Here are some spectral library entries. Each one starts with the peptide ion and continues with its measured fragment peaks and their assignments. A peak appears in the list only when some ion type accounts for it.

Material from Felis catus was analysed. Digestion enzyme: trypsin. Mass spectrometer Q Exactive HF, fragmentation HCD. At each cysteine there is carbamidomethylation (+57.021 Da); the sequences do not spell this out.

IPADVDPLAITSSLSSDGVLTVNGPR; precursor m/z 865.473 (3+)
1314.700 : 13 <y13+>, 1201.619 : 76 <y12+>, 1183.613 : 11 <y12-H2O+>, 1114.589 : 44 <y11+>
1027.557 : 31 <y10+>, 1005.564 : 33 <b10+>, 912.528 : 67 <y9+>, 892.479 : 100 <b9+>
855.511 : 15 <y8+>, 821.441 : 27 <b8+>, 756.438 : 82 <y7+>, 708.358 : 16 <b7+>
643.354 : 60 <y6+>, 611.304 : 35 <b6+>, 542.307 : 28 <y5+>, 498.220 : 47 <internal-PADVD>
443.238 : 34 <y4+>, 426.208 : 15 <y4-NH3+>, 397.209 : 21 <b4+>, 395.264 : 13 <internal-PLAI>
383.193 : 15 <internal-PADV>, 329.193 : 25 <y3+>, 284.124 : 15 <internal-PAD>, 282.182 : 22 <b3+>
215.139 : 21 <internal-IT>, 211.144 : 14 <b2+>, 201.124 : 18 <internal-SL>, 197.128 : 11 <internal-IT-H2O>
183.149 : 15 <a2+>
Estimated probability: 98%

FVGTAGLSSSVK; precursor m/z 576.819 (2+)
906.491 : 22 <y10+>, 748.422 : 9 <y8+>, 677.378 : 8 <y7+>, 507.276 : 12 <y5+>
420.245 : 7 <y4+>, 247.144 : 11 <b2+>, 219.149 : 73 <a2+>, 147.113 : 25 <y1+>
130.086 : 20 <y1-NH3+>, 129.103 : 36 <y1-H2O+>, 120.081 : 100 <F immonium>, 86.097 : 59 <L/I immonium>
84.081 : 26 <K-NH3 immonium>
Estimated probability: 98%

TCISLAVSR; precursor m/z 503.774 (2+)
745.455 : 57 <y7+>, 632.374 : 82 <y6+>, 545.340 : 17 <y5+>, 432.256 : 17 <y4+>
262.086 : 65 <b2+>, 234.091 : 17 <a2+>, 175.119 : 41 <y1+>, 86.097 : 87 <L/I immonium>
74.061 : 23 <a1+>, 72.082 : 100 <V immonium>
Estimated probability: 99%